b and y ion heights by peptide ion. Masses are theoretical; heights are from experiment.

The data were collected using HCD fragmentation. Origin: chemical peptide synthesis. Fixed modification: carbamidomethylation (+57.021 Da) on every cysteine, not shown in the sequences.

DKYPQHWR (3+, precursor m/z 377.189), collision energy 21
175.119	7	y1+
244.129	9	b2+
249.632	10	y3++
313.662	2	y4++
316.656	3	b5++
361.198	23	y2+
362.188	64	y5++
385.185	4	b6++
407.193	11	b3+
443.720	100	y6++
498.257	32	y3+
504.245	3	b4+
507.767	5	y7++
626.316	7	y4+
632.304	5	b5+
723.369	6	y5+

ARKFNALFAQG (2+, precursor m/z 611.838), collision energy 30
204.098	75	y2+
228.146	8	b2+
275.135	36	y3+
401.240	21	b7++
422.203	11	y4+
474.774	35	b8++
503.309	6	b4+
510.293	29	b9++
574.322	62	b10++
617.352	16	b5+
688.389	29	b6+
801.473	89	b7+
948.541	91	b8+
1019.578	100	b9+

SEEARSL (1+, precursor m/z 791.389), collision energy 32
217.082	31	b2+
219.134	7	y2+
346.124	38	b3+
375.235	6	y3+
417.162	14	b4+
446.272	100	y4+
573.263	46	b5+
575.315	39	y5+
660.295	13	b6+

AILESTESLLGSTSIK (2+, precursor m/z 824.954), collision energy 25
147.113	10	y1+
185.128	45	b2+
260.197	4	y2+
298.213	38	b3+
347.229	11	y3+
427.255	30	b4+
448.277	13	y4+
514.287	8	b5+
535.309	18	y5+
592.330	82	y6+
611.830	2	y12++
615.335	4	b6+
676.351	5	y13++
705.414	54	y7+
732.893	37	y14++
744.377	9	b7+
789.435	1	y15++
818.498	27	y8+
831.409	9	b8+
905.530	64	y9+
944.494	11	b9+
1034.573	44	y10+
1057.578	10	b10+
1114.599	4	b11+
1135.620	51	y11+
1201.631	3	b12+
1222.652	100	y12+
1302.679	1	b13+
1351.695	67	y13+
1464.779	32	y14+
1502.795	1	b15+

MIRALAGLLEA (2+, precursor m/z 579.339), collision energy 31
219.098	11	y2+
332.182	6	y3+
357.210	4	b7++
401.233	3	b3+
413.752	10	b8++
470.294	2	b9++
585.354	6	b5+
656.391	8	b6+
713.413	26	b7+
826.497	100	b8+
913.547	3	y9+
939.581	59	b9+
1068.623	2	b10+

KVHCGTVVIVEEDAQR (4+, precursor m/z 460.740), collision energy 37
175.119	100	y1+
303.178	21	y2+
342.168	9	b6++
374.215	97	y3+
391.703	61	b7++
441.237	80	b8++
489.242	67	y4+
497.779	11	b9++
582.282	10	b5+
618.284	71	y5+
683.329	10	b6+
747.327	55	y6+
782.398	66	b7+
846.395	8	y7+
881.466	77	b8+
994.550	9	b9+

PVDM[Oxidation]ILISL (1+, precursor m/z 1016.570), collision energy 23
312.155	1	b3+
459.191	10	b4+
572.275	35	b5+
685.359	70	b6+
798.443	100	b7+
885.475	28	b8+

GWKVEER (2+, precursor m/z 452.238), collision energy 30
175.119	18	y1+
244.108	27	b2+
304.162	27	y2+
330.687	48	y5++
372.203	2	b3+
423.727	8	y6++
433.204	33	y3+
471.271	8	b4+
532.273	100	y4+
600.314	3	b5+
660.367	92	y5+

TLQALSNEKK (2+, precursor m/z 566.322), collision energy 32
147.113	12	y1+
215.139	61	b2+
275.208	22	y2+
343.198	24	b3+
359.708	3	y6++
404.250	5	y3+
414.235	18	b4+
459.256	36	y8++
515.798	18	y9++
518.293	11	y4+
527.319	3	b5+
605.325	47	y5+
718.409	50	y6+
789.446	100	y7+
857.436	3	b8+
917.505	90	y8+
1030.589	2	y9+